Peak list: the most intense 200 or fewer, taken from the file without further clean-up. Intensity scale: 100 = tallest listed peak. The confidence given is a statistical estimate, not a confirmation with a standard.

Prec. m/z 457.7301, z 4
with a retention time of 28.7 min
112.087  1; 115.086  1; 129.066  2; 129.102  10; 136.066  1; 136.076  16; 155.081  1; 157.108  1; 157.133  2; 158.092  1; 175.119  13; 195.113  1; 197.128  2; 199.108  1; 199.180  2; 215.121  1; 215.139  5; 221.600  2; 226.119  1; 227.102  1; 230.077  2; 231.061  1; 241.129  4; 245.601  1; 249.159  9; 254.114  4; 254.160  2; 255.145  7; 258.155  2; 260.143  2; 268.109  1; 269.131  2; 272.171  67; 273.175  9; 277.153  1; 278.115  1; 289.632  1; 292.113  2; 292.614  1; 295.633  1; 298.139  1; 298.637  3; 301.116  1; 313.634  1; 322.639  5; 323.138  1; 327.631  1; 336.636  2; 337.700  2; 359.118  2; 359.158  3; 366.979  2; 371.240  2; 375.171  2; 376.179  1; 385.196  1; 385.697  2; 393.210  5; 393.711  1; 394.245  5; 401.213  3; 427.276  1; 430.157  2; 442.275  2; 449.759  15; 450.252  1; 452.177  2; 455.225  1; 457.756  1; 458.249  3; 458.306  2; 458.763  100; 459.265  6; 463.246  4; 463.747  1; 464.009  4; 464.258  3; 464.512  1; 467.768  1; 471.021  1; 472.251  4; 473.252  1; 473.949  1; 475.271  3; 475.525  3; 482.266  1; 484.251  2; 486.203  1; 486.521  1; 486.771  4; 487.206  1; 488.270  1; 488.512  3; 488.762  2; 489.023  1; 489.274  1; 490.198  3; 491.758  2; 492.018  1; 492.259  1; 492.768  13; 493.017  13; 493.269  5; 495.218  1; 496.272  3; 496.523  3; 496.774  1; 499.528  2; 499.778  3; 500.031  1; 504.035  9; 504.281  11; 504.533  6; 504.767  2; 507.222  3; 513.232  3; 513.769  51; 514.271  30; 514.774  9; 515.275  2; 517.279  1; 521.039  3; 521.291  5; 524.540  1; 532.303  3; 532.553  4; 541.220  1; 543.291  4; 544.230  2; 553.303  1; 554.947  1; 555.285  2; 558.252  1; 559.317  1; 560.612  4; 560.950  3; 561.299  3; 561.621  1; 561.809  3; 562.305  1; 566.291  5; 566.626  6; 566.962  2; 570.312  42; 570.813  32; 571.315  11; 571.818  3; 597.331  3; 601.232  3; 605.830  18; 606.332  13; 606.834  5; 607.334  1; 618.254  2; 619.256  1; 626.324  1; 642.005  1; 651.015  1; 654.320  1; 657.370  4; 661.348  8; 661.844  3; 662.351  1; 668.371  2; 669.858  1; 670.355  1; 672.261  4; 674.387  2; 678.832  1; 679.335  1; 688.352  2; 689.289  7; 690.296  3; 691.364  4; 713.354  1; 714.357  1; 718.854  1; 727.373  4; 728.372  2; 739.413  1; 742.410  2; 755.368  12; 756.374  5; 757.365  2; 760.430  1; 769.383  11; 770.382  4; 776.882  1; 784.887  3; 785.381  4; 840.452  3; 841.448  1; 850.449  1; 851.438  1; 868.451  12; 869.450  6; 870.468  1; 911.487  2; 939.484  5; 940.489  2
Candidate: MKDDQALTRPEAAEPR
Confidence in the match: firm, 99%
Molecular formula: C75H126N24O27S | Precursor mass error: -1.7 ppm | Intensity explained: 49% | Source protein: Fibroblast growth factor receptor-like 1 (FGFRL1, Q8N441) | Observed mass: 1826.891 Da
Identified fragments:
y1 +R	175.12
y2 +P	272.17
y3 +E	401.21
y4 +A	472.25
y5 +A	543.29
y7 +PE	769.38
y7++	385.20
y8++ +R	463.25
y9++ +T	513.77
y10++ +L	570.31
y11++ +A	605.83
y12++ +Q	669.86
y13++ +D	727.37
y14++ +D	784.89
y15+++ +K	566.29
b2 +MK	260.14
b3 +D	375.17
b4 +D	490.20
b4++	245.60
b5 +Q	618.25
b6 +A	689.29
b12++	678.83
b13++ +A	714.36
y1-H2O	157.11
y1-NH3	158.09
y2-H2O	254.16
y2-NH3	255.15
y4-NH3	455.23
y6-H2O	654.32
y9-H2O++	504.77
y12-NH3++	661.35
y13-NH3++	718.85
b5-NH3	601.23
b5-NH3++	301.12
b6-NH3	672.26
b6-NH3++	336.64
int. LT-H2O	197.13
int. PE-CO	199.11
int. LT	215.14
int. PE	227.10
int. DD	231.06
int. TR	258.16
int. PEA	298.14
int. DDQ	359.12
int. KDD	359.16
int. LTR	371.24
int. DDQA	430.16
int. ALTR	442.28
int. TRPE	484.25
immonium R-NH3	112.09
y2 isotope	273.18
y8++ isotope	463.75
y4 isotope	473.25
y9++ isotope	514.27
y9++ 2nd isotope	514.77
y9++ 3rd isotope	515.28
y15+++ isotope	566.63
y15+++ 2nd isotope	566.96
y10++ isotope	570.81
y10++ 2nd isotope	571.32
y10++ 3rd isotope	571.82
y11++ isotope	606.33
y11++ 2nd isotope	606.83
y11++ 3rd isotope	607.33
b5 isotope	619.26
y12-NH3++ isotope	661.84
y12-NH3++ 2nd isotope	662.35
y12++ isotope	670.36
b12++ isotope	679.34
b6 isotope	690.30
y7 isotope	770.38

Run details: Source species: Homo sapiens. MS/MS fragmentation: HCD.